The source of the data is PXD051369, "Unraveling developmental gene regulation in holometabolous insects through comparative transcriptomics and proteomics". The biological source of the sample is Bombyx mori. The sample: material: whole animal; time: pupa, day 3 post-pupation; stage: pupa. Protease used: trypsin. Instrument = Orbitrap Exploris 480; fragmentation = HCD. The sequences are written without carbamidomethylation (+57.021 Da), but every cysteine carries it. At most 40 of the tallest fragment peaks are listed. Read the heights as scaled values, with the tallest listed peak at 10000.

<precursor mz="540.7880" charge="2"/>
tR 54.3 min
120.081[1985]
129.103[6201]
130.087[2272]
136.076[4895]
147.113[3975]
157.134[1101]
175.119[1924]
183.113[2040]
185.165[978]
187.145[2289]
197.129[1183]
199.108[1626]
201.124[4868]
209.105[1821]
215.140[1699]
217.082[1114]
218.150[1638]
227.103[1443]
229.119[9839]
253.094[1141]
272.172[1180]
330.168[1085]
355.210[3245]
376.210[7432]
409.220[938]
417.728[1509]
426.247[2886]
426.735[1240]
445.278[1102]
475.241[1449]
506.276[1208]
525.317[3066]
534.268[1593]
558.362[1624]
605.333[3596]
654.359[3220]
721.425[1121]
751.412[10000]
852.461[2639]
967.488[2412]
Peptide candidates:
1. LDTPEVAHAK, 0.99
Mods: none
Molecular formula: C47H77N13O16
Monoisotopic mass: 1079.5611 Da
Error: +0.3 ppm
Backbone bonds with an ion: 9 of 9
From protein: Putative cuticle protein (BmorCPH30, C0H6I7)
Location: 36-45
Neutral mass: 1079.561 Da
Order not fixed by the main ion series: none
Peak annotations:
* 751.41 = y7
* 229.12 = b2
* 376.21 = y7 2+
* 129.10 = y1-H2O
* 201.12 = a2
* 147.11 = y1
* 355.21 = y3
* 654.36 = y6
* 525.32 = y5
* 426.25 = y4
* 852.46 = y8
* 967.49 = y9
* 130.09 = y1-NH3
* 209.11 = internal AH
* 218.15 = y2
* 199.11 = internal TP
* 534.27 = internal PEVAH
* 417.73 = y8-H2O 2+
* 475.24 = y9-H2O 2+
* 227.10 = internal PE
* 426.74 = y8 2+
* 217.08 = internal DT
* 330.17 = b3
* 409.22 = y4-NH3